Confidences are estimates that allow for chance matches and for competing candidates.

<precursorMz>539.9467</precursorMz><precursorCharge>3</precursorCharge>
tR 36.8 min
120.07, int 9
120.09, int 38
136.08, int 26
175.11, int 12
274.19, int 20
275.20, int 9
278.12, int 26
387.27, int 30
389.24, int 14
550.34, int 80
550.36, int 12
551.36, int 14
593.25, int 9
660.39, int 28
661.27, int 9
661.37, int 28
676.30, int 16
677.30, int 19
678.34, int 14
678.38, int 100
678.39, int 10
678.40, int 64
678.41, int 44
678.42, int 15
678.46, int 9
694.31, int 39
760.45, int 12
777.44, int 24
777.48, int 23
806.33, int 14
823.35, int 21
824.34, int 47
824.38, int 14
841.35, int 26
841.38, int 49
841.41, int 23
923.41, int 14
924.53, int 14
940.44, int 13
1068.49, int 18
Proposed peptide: YNLSDTFVQYLVR (99%)
Modified residues: none; Error: -1.0 ppm; Matched intensity: 53%; Bonds covered: 8 of 12; Organism: Opisthorchis viverrini; Order not shown by the fragments: Y1-N2, L3-D5, V12-R13
What each peak is:
- 274.19: y2
- 387.27: y3
- 550.34: y4
- 678.39: y5
- 777.44: y6
- 389.24: y6++
- 924.53: y7
- 278.12: b2
- 593.25: b5
- 694.31: b6
- 841.38: b7
- 940.44: b8
- 1068.49: b9
- 661.37: y5-NH3
- 760.45: y6-NH3
- 676.30: b6-H2O
- 677.30: b6-NH3
- 823.35: b7-H2O
- 824.34: b7-NH3
- 923.41: b8-NH3
- 136.08: imm Y

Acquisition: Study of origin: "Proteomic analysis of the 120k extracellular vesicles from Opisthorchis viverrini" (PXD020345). The sample material stems from Opisthorchis viverrini. Sample details: material: 120k extracellular vesicles from adult worm excretory/secretory products; medium: RPMI 1640 with 1% glucose; extract: intravesicular cargo proteins (sonication release); fraction: gel slice 5. enzyme=trypsin. Recorded on TripleTOF 6600.